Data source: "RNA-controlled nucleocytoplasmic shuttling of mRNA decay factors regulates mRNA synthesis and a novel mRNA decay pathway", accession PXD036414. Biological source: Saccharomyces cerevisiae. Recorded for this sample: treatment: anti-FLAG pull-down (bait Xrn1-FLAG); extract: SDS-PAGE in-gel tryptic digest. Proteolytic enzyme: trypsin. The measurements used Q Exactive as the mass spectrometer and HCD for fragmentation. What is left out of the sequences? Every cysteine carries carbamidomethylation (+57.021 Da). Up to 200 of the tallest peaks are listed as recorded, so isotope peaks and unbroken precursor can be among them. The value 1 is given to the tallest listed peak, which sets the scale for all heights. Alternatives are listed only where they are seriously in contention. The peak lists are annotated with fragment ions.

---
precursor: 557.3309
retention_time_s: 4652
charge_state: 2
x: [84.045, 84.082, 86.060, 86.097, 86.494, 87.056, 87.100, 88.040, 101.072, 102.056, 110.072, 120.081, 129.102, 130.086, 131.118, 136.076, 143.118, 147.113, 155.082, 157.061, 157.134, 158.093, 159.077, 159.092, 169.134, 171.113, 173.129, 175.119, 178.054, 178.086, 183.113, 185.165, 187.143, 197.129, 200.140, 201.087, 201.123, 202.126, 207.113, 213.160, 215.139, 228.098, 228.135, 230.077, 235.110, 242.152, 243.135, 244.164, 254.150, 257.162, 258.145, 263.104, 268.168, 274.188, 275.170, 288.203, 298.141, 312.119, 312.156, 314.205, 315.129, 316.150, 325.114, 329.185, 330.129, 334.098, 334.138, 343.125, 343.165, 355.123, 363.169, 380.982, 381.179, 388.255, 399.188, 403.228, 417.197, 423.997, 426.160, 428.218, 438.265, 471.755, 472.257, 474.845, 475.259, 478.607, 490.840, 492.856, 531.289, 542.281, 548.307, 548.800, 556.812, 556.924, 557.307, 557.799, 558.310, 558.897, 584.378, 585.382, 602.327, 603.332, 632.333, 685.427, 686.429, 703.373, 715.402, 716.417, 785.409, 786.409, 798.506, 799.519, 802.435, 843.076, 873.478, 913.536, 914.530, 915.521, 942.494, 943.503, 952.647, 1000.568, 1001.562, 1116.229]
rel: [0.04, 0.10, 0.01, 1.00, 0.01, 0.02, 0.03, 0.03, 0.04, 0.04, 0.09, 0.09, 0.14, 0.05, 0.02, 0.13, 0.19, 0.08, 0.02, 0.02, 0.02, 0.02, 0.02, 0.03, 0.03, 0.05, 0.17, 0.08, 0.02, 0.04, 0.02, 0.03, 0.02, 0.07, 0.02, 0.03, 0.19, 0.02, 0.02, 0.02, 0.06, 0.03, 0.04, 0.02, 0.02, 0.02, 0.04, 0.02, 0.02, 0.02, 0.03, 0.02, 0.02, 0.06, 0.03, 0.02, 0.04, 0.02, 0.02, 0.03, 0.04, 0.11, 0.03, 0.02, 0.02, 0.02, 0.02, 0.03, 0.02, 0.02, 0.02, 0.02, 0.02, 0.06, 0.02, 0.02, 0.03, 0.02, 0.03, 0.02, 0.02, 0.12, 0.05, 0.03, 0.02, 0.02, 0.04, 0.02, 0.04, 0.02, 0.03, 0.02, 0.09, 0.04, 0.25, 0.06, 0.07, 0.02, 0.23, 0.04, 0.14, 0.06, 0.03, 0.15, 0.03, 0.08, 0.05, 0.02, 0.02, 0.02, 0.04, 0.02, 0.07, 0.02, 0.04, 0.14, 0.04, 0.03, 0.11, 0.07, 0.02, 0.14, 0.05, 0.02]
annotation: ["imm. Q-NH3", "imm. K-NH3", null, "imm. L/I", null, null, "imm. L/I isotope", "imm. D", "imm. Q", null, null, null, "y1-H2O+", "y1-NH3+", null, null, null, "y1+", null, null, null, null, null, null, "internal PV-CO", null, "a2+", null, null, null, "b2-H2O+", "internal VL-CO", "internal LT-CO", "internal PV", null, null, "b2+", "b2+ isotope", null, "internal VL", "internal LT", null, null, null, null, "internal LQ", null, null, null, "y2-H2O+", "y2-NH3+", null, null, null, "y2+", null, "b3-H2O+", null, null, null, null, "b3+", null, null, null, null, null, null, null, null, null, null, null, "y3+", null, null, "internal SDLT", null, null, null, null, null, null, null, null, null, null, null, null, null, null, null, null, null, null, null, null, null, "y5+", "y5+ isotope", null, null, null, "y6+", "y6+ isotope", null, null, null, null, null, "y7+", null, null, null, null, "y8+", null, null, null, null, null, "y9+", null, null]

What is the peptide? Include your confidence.
ISDLTPVLQK
Certainty: 99%

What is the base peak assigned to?
It is imm. L/I at m/z 86.097: the immonium ion of leucine or isoleucine.

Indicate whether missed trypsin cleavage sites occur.
No missed cleavages.

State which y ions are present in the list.
y1, y2, y3, y5, y6, y7, y8 and y9.